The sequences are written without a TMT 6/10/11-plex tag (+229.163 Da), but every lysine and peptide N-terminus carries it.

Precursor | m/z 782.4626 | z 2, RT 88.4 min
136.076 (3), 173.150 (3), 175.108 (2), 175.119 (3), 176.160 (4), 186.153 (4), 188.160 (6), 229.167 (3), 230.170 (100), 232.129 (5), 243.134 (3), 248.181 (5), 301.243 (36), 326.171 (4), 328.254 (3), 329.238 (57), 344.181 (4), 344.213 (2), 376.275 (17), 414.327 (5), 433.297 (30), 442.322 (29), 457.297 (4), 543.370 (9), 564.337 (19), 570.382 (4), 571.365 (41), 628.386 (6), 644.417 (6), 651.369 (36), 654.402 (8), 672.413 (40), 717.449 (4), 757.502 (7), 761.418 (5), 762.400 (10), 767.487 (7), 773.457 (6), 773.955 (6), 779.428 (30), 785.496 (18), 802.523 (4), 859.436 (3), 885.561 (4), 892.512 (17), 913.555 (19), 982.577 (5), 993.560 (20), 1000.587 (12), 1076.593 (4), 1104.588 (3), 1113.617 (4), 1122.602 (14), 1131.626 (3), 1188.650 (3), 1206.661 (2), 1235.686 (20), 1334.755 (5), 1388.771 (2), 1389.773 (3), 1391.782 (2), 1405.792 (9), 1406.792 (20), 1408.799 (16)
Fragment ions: 376.28: y1 +K; 433.30: y2 +G; 564.34: y3 +M; 651.37: y4 +S; 779.43: y5 +Q; 892.51: y6 +I; 993.56: y7 +T; 1122.60: y8 +E; 1235.69: y9 +L; 329.24: b1 +V; 442.32: b2 +L; 571.37: b3 +E; 672.41: b4 +T; 785.50: b5 +I; 913.56: b6 +Q; 1000.59: b7 +S; 1131.63: b8 +M; 1188.65: b9 +G; 761.42: y5-H2O; 762.40: y5-NH3; 1104.59: y8-H2O; 654.40: b4-H2O; 767.49: b5-H2O; 982.58: b7-H2O; 1113.62: b8-H2O; 301.24: a1; 414.33: a2; 543.37: a3; 644.42: a4; 757.50: a5; 885.56: a6; 773.46: parent-H2O²⁺; 773.96: parent-NH3²⁺; 243.13: internal LE; 326.17: internal LET-H2O; 344.18: internal LET; 230.17: cleaved tag
Hits:
1. VLETIQSMGK: near certain, 99%
Modifications: only the fixed ones
Molecular formula: C63[13C]8H124N14[15N]2O20S
Share of listed intensity explained: 83%
Bond coverage: 9 of 9
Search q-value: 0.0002
From protein: 26S proteasome non-ATPase regulatory subunit 11 (Rpn6, Q7KLV9)
Taxon: Drosophila melanogaster
Order not fixed by the main ion series: none

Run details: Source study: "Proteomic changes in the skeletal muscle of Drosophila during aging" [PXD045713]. The sample was prepared from Drosophila melanogaster. Conditions of this sample: run type: fraction series; strain: w1118; material: thorax (skeletal muscle), male; mixed conditions: age 1 week and 8 weeks; fraction: 8. enzyme=trypsin. Data were collected with HCD fragmentation on Orbitrap Fusion.